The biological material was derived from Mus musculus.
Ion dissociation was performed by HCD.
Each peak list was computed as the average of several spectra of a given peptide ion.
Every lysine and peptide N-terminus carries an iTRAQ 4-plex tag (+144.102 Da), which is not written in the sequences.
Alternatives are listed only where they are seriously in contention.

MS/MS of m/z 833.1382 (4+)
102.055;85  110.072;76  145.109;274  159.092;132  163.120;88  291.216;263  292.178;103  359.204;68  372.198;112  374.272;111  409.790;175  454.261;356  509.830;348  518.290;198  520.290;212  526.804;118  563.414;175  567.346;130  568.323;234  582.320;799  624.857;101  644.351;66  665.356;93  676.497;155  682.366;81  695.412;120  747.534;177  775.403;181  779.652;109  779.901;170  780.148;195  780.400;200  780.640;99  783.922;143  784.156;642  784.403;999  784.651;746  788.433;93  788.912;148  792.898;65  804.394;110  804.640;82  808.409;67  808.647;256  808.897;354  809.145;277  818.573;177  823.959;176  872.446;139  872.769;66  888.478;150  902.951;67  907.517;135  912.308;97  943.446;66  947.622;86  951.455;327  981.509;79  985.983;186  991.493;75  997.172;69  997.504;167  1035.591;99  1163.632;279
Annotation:
102.055,E immonium
145.109,tag ion
291.216,y1
292.178,b1
374.272,y4^2
409.790,y5^2
454.261,b5^2
509.830,y7^2
518.290,b6^2
520.290,b3
563.414,y2
567.346,y8^2
582.320,b7^2
624.857,y9^2
644.351,int(KDQQ)
665.356,b9-H3PO4^2
676.497,y3
682.366,y10^2
747.534,y4
775.403,y12^2
808.647,prec-H3PO4^4
808.897,prec-H3PO4^4 13C
809.145,prec-H3PO4^4 13C2
818.573,y5
902.951,y15-H3PO4^2
907.517,b5
947.622,y6
1163.632,b7
Top hit: FIDKDQQPS[Phospho]GS[Phospho]EGEDDDAEAALKK 0.99
Modifications: phosphorylation on S9 and phosphorylation on S11 | Elemental formula: C124[13C]12H219N33[15N]4O55P2 | Calculated mass: 3328.5236 Da | Matched intensity: 47% | Backbone bonds with an ion: 16 of 23 | From protein: THUMP domain-containing protein 1 (Thumpd1, Q99J36) | Residues: 78-101 | Order not fixed by the main ion series: I2-D3, K4-D5, P8-E12, G13-E14